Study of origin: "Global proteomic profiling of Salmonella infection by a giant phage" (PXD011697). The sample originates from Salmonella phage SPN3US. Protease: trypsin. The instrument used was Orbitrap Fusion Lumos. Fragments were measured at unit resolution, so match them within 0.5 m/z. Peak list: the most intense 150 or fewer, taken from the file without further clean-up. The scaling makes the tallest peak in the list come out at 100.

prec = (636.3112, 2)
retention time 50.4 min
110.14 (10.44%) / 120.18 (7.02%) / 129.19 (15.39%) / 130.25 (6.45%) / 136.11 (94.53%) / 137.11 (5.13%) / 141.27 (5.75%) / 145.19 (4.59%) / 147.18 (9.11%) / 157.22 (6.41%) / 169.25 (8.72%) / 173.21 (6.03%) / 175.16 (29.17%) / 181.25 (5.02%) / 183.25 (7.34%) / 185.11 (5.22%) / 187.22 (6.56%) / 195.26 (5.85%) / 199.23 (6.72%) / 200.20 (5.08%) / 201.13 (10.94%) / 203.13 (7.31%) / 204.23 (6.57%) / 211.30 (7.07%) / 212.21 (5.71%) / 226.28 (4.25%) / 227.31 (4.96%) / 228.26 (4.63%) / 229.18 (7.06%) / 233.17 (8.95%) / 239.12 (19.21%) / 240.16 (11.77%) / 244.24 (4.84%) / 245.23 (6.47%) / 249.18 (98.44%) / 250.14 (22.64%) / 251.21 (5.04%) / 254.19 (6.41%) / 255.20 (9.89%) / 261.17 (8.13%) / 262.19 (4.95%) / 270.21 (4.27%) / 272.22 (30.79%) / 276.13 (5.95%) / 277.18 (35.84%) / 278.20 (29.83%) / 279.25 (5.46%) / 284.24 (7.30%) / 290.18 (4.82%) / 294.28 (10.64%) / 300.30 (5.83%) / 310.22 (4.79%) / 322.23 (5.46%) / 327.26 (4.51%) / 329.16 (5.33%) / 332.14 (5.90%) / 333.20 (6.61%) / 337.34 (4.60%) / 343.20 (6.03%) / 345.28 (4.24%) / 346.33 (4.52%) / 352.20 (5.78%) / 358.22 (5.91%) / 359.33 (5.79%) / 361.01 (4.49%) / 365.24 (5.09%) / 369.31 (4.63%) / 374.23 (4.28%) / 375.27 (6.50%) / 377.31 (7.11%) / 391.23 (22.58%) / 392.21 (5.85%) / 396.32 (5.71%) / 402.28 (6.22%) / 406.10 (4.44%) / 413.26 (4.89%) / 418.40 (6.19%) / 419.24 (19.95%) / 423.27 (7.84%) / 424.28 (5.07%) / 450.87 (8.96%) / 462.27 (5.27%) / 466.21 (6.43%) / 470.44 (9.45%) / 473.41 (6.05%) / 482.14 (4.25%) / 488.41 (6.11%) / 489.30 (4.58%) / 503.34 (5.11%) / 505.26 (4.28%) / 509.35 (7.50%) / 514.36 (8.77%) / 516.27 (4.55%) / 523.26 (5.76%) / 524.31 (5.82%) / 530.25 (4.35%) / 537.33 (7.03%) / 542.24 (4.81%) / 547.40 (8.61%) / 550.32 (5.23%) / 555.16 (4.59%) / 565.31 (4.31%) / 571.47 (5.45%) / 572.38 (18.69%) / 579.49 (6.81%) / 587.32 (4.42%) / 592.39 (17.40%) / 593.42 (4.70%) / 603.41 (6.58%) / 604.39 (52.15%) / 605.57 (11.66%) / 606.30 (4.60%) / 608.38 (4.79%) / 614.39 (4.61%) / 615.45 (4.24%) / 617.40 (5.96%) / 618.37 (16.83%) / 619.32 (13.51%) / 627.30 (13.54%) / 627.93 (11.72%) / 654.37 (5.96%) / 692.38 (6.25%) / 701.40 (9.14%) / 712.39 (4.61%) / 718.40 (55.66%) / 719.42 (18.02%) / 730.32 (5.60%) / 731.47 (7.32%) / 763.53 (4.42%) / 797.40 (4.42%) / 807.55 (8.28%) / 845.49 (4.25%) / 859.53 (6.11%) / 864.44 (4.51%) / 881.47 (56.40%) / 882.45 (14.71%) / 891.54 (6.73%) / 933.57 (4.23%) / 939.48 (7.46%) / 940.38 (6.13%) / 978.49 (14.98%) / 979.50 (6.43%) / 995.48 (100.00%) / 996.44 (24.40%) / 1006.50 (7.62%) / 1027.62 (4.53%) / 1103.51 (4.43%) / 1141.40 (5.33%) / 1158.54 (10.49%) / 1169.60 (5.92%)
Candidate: LYNYNGQFPR, 99%
Modifications: none
Elemental formula: C59H82N16O16
Mass error: -1.3 ppm
Explained intensity: 49%
Bond coverage: 9 of 9
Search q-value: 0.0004
Source protein: Putative virion structural protein 16 (SPN3US_0150, G5DEP3)
Protein positions: 229-238
Species: Salmonella phage
Order not shown by the fragments: none
Marked peaks:
- Imm-F, 120.18
- Imm-Y, 136.11
- y1, 175.16
- a2, 249.18
- y2-H2O, 254.19
- y2-NH3, 255.20
- y2, 272.22
- b2, 277.18
- b3-NH3, 374.23
- b3, 391.23
- b3 M+1, 392.21
- y3-NH3, 402.28
- y3, 419.24
- b4-NH3, 537.33
- y4, 547.40
- y5-NH3, 587.32
- y5, 604.39
- y5 M+1, 605.57
- precursor-H2O²⁺, 627.30
- y6-NH3, 701.40
- y6, 718.40
- y6 M+1, 719.42
- y7-NH3, 864.44
- y7, 881.47
- y7 M+1, 882.45
- y8-NH3, 978.49
- y8-NH3 M+1, 979.50
- y8, 995.48
- y8 M+1, 996.44
- y9, 1158.54